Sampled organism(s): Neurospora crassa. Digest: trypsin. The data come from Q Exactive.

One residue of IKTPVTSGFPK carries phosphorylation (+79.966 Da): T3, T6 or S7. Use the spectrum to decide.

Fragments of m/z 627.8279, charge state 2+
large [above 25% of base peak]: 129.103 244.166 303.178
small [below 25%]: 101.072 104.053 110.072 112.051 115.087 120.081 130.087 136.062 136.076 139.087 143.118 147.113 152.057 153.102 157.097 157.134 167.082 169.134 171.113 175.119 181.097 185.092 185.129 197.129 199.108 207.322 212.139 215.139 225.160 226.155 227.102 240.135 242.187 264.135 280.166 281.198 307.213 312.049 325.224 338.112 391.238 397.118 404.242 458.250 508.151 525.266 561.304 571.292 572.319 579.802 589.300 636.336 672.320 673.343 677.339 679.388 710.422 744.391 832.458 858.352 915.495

Site assignment: T3 (IKT[Phospho]PVTSGFPK). There is a fit between y6 at 636.336 and y8 at 832.458 and T3, and none between y6 at 636.336 and y8 at 832.458 and T6. Judged by y6 at 636.336 and y8 at 832.458, the fit is to T3 and not to S7.

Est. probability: 0.99
Ions assigned: 147.11 is y1, 244.17 is y2, 391.24 is y3, 636.34 is y6, 832.46 is y8, 571.29 is y10++, 242.19 is b2, 129.10 is y1-H2O, 130.09 is y1-NH3, 226.16 is y2-H2O, 915.50 is y9-H3PO4, 458.25 is y9-H3PO4++, 225.16 is b2-NH3, 325.22 is b3-H3PO4, 589.30 is PVTSGF internal, 120.08 is F immonium